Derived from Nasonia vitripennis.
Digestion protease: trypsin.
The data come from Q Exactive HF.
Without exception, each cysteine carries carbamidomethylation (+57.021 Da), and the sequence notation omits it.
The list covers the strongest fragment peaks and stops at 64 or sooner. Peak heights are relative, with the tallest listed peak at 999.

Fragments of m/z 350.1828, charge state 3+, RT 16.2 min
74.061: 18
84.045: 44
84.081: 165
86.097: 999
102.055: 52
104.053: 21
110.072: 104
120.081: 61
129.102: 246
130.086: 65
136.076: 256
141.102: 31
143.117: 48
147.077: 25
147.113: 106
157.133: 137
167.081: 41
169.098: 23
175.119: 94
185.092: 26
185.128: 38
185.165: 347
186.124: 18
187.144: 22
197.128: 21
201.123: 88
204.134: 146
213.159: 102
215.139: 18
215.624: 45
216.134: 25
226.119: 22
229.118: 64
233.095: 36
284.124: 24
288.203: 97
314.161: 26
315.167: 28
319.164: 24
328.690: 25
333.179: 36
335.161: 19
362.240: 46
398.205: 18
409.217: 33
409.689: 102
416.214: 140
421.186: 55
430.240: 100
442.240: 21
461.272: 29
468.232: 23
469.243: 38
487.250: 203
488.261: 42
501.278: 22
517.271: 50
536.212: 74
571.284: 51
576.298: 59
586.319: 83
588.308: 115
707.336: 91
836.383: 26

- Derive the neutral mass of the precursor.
  1047.527 Da, which is the difference m/z − 1.00728 multiplied by 3.

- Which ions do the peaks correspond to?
  y1++ = 74.061, imm. E-H2O = 84.045, imm. K-NH3 = 84.081, imm. L/I = 86.097, imm. E = 102.055, imm. M = 104.053, y1-H2O = 129.102, y1-NH3 = 130.086, y1 = 147.113, a2 = 185.165, y2-H2O = 186.124, internal VE-CO = 201.123, y2 = 204.134, b2 = 213.159, internal VE = 229.118, y3-H2O = 315.167, y3 = 333.179, y7-H2O++ = 409.689, y4 = 461.272, y8++ = 468.232, y5 = 576.298, y6 = 707.336, y7 = 836.383

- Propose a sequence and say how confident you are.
  LVEMDKEGK - 99%

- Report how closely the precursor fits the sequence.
  The deviation from the calculated m/z of 350.1830 is -0.5 ppm.

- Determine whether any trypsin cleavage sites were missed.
  The number of missed sites is 1: after K6.

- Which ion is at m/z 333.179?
  At m/z 333.179 the ion is y3, which denotes the last 3 residues (EGK), charge 1+.